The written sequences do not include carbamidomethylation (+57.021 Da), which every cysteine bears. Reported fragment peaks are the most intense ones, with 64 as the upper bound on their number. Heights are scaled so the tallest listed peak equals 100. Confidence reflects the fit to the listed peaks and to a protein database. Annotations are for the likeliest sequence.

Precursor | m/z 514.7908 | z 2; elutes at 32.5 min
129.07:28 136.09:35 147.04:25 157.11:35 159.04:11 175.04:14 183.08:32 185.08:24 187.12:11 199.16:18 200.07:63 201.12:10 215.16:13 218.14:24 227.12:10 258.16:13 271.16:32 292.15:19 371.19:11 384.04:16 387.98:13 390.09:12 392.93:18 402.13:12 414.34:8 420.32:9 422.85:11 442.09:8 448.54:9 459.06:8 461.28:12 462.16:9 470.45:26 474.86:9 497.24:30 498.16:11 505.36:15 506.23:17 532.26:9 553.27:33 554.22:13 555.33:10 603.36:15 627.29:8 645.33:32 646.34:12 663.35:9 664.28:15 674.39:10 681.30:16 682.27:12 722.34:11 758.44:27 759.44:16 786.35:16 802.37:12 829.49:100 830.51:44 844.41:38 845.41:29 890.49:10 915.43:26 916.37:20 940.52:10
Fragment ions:
m/z 147.04: y1+
m/z 645.33: y5+
m/z 758.44: y6+
m/z 829.49: y7+
m/z 200.07: b2+
m/z 271.16: b3+
m/z 129.07: y1-H2O+
m/z 258.16: y2-NH3+
m/z 627.29: y5-H2O+
m/z 940.52: y8-NH3+
m/z 183.08: b2-NH3+
m/z 646.34: y5+ iso1
m/z 759.44: y6+ iso1
m/z 830.51: y7+ iso1
Potential peptides:
1) AQAIEQLQK (almost certain)
Modifications: none
Formula: C44H77N13O15
Calculated mass: 1027.5662 Da
Intensity explained: 36%
Bond coverage: 4 of 8
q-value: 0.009
Measured neutral mass: 1027.567 Da
Stretches of unproven order: A1-Q2, E5-Q8

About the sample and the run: Enzymatic digestion was performed using trypsin. Measured on Orbitrap Fusion (HCD). Low-resolution MS/MS; allow 0.5 m/z on fragment masses.